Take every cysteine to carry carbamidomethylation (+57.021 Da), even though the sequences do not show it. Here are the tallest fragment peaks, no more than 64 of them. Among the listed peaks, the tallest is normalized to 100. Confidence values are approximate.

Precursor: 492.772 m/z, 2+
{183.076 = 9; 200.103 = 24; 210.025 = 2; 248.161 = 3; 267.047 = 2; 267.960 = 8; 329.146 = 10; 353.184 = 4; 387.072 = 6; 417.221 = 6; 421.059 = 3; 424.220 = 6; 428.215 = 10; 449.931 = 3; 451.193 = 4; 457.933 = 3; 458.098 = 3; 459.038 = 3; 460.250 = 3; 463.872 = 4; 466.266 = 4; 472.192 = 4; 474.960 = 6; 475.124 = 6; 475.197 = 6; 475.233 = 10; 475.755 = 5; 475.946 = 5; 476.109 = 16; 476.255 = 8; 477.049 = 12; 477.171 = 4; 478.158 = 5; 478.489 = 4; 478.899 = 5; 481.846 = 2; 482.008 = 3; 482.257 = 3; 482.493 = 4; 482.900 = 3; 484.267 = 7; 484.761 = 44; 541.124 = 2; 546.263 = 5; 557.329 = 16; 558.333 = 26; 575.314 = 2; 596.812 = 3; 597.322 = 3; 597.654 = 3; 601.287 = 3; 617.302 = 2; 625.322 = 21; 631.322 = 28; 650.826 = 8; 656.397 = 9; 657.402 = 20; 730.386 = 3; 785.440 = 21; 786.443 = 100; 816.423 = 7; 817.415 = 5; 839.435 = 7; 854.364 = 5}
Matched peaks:
557.329	y5
656.397	y6 +V
785.440	y7 +E
200.103	b2 +AQ
329.146	b3 +E
428.215	b4 +V
183.076	b2-17
Candidates, best first: {"AQEVPEAIK": "90%"}
Modifications: none
Monoisotopic mass: 983.5288 Da
Share of listed intensity explained: 17%
From protein: Small ribosomal subunit protein uS5 (rpsE, P66578)
Position in protein: 53-61
Protein's organism: Staphylococcus aureus
Precursor neutral mass: 983.529 Da
Order taken from the database: A1-Q2, P5-K9

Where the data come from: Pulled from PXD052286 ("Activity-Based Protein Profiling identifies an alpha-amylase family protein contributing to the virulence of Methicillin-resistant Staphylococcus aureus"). Material from Staphylococcus aureus was analysed. Activity-based protein profiling was used to find active retaining glycosidases in methicillin-resistant Staphylococcus aureus as possible drug targets. Live USA300 JE2 cells were labelled with a cocktail of three biotinylated glycosidase probes or with DMSO vehicle, in three biological replicates, and the probe-bound proteins were enriched on streptavidin and identified by LC-MS/MS. Candidate enzymes were then tested by CRISPRi silencing for growth, biofilm formation and virulence. Sample details: strain: USA300 JE2; material: cells; medium: tryptic soy agar with 100 mM MgCl2; time: 24 h growth; extract: streptavidin enrichment of probe-labelled proteins. For digestion, trypsin was used. Acquisition: CID on LTQ Orbitrap.